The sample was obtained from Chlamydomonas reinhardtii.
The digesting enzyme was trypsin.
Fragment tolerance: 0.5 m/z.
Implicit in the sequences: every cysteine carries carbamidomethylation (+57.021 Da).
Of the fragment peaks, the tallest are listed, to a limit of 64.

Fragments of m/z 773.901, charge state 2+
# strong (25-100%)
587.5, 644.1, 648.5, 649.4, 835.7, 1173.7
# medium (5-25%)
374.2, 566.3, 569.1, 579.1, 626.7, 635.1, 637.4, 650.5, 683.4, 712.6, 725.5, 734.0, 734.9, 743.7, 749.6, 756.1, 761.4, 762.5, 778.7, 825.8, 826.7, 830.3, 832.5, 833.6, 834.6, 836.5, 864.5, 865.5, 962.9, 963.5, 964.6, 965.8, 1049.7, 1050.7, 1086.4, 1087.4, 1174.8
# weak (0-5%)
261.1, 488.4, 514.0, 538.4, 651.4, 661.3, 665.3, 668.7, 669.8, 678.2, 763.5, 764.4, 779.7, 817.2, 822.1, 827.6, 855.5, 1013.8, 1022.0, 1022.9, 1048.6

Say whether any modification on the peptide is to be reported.
No.

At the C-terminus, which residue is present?
Arginine (R).

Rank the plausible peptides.
1. EMLPIVDNFELAR, 0.99

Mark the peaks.
261.1 is b2, 374.2 is b3, 488.4 is y4, 566.3 is b5-H2O, 587.5 is y10^2, 644.1 is y11^2, 665.3 is b6-H2O, 683.4 is b6, 749.6 is y6, 864.5 is y7, 865.5 is y7 13C, 963.5 is y8, 964.6 is y8 13C, 1173.7 is y10, 1174.8 is y10 13C

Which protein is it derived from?
GrpE protein homolog (CGE1, Q945T1), residues 149 to 161.

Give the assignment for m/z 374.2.
What appears at m/z 374.2 is b3, namely the first 3 residues (EML), charge 1+.

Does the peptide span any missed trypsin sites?
Missed cleavages: none.